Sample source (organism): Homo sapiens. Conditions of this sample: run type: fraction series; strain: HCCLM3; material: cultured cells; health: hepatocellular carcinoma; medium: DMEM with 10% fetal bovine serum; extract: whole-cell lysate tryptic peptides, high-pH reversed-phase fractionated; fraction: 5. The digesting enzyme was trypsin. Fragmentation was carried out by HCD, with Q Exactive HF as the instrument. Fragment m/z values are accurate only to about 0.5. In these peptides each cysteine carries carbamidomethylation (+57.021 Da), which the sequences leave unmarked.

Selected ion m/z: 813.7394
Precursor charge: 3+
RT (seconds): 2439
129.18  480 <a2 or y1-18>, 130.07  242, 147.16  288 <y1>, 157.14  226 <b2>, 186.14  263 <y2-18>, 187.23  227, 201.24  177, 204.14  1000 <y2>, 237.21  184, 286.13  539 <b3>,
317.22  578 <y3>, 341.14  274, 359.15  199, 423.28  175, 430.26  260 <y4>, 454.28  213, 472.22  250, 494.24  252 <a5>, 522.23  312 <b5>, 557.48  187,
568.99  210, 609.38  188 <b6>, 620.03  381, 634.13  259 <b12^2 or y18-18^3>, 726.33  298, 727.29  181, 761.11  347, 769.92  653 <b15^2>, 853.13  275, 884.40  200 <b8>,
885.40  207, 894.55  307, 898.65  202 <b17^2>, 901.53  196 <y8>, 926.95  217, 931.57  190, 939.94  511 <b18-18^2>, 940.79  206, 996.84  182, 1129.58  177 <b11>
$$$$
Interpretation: VGEVHSQFSTGHANSPCTIIIGK
Assignment confidence: high, 99%
Competing matches: none close
Theoretical neutral mass: 2438.2012 Da
Mass error: -2.0 ppm
Intensity explained: 56%
Backbone bonds with an ion: 12 of 22
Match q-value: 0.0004
Protein match: Proliferation marker protein Ki-67 (MKI67, P46013)
Position in protein: 699-721
Taxon: Homo sapiens
Observed mass: 2438.196 Da
Termini: one end was not made by the enzyme
Stretches of unproven order: V1-G2, V4-H5, Q7-F8, S9-G11, H12-S15, P16-C17, T18-I19